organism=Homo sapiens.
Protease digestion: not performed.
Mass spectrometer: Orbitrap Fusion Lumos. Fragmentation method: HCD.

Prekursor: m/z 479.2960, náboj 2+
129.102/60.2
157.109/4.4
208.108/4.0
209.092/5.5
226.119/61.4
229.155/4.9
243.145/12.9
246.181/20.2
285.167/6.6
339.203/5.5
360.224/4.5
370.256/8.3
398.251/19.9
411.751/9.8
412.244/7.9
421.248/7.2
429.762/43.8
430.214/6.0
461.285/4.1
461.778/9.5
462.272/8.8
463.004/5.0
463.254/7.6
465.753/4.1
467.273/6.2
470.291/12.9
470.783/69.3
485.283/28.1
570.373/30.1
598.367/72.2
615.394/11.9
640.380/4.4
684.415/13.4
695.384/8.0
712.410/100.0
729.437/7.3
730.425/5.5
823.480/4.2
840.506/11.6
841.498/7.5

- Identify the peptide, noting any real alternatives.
  RQISLNKV, firm

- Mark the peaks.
  712.410	b6
598.367	b5
470.783	precursor-NH3(2+)
570.373	a5
485.283	b4
246.181	y2
398.251	b3
684.415	a6
243.145	b4(2+)
470.291	precursor-H2O(2+)
840.506	b7
411.751	b7-H2O(2+)
370.256	a3
695.384	b6-NH3
412.244	b7-NH3(2+)
285.167	b2
467.273	b4-H2O
229.155	y2-NH3
360.224	y3
823.480	b7-NH3

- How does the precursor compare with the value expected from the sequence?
  Taking 479.2956 as the calculated m/z, the error equals +0.8 ppm.

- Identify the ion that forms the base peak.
  Peak m/z 712.410 -> b6: the first 6 residues (RQISLN), charge 1+.

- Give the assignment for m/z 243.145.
  The identity of the m/z 243.145 peak is b4(2+): the first 4 residues (RQIS), charge 2+.

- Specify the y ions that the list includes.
  y2 and y3.